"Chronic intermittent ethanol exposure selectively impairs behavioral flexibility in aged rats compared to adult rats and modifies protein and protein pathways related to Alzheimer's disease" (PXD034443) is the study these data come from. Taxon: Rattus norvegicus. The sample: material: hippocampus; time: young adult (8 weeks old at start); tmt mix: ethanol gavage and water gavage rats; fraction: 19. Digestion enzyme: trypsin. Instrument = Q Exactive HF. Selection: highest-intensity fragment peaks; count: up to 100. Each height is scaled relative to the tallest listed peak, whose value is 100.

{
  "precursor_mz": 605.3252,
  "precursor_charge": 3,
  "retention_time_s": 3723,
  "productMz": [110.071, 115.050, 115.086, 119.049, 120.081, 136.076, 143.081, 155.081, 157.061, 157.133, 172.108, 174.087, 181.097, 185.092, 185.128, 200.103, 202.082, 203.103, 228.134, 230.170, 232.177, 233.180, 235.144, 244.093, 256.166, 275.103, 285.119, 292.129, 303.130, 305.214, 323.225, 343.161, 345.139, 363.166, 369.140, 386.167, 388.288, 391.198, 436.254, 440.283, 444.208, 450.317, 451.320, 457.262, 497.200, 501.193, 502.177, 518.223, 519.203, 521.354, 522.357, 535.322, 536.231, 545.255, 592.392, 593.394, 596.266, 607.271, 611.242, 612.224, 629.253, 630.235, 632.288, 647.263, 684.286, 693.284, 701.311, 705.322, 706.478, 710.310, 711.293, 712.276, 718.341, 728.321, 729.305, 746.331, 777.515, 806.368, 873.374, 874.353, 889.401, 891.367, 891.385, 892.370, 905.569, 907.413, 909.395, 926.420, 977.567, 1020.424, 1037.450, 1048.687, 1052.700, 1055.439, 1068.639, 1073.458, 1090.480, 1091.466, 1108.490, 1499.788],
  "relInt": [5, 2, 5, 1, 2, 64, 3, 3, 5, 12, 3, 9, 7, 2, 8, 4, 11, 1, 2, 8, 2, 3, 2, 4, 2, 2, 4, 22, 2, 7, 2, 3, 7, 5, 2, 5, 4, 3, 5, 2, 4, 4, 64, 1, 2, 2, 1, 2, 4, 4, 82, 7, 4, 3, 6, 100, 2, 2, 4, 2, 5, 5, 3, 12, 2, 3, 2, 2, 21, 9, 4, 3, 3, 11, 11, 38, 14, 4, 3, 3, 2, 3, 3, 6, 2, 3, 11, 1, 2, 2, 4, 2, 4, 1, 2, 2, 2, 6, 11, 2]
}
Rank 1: NSTTDQVYQAIAAK(tmtpro)
Estimated confidence: 99%
Mass error: -0.3 ppm; Explained intensity: 80%; Bonds covered: 11 of 13; Precursor neutral mass: 1812.954 Da; Order taken from the database: N1-S2, T4-D5
Labelled peaks:
115.09: int(AA-CO)
136.08: Imm-Y
143.08: int(AA)
157.13: int(AI-CO)
172.11: int(QA-CO)
174.09: a2+
185.09: int(TT-H2O)
185.13: int(AI)
200.10: int(QA)
202.08: b2+
203.10: int(TT)
228.13: int(QV)
244.09: int(DQ)
256.17: int(AIA)
285.12: b3-H2O+
292.13: int(YQ)
303.13: b3+
305.21: cleaved tag
343.16: int(DQV)
345.14: int(TDQ)
363.17: int(YQA)
386.17: b4-H2O+
391.20: int(QVY)
444.21: int(TDQV)
451.32: y1+
501.19: b5-H2O+
502.18: b5-NH3+
519.20: b5+
522.36: y2+
593.39: y3+
629.25: b6-H2O+
630.24: b6-NH3+
647.26: b6+
706.48: y4+
718.34: a7+
728.32: b7-H2O+
729.31: b7-NH3+
746.33: b7+
777.52: y5+
891.39: b8-H2O+
892.37: b8-NH3+
905.57: y6+
909.40: b8+
1020.42: b9-NH3+
1037.45: b9+
1068.64: y7+
1090.48: b10-H2O+
1091.47: b10-NH3+
1108.49: b10+